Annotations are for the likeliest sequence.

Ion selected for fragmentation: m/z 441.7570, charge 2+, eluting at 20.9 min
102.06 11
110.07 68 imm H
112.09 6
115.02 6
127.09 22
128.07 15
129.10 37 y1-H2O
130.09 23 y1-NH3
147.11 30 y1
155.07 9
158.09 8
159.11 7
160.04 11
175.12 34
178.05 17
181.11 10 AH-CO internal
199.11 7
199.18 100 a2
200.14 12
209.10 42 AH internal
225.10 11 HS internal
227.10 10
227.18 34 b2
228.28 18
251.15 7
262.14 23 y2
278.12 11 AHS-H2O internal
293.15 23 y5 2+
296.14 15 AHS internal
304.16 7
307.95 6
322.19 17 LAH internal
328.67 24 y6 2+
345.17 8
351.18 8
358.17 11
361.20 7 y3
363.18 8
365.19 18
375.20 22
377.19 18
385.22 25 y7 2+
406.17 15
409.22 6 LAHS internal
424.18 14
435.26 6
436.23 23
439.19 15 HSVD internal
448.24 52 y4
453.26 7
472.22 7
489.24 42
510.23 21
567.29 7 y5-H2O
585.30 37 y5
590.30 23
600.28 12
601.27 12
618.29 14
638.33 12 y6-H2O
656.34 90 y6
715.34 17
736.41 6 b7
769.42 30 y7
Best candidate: LLAHSVDK
Estimated probability: 0.99
Elemental formula: C39H67N11O12
Bonds covered: 7 of 7
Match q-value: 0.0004

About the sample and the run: Source organism: Temnothorax nylanderi. Protease for the digest: trypsin. MS2 spectra: HCD, acquired on Q Exactive HF.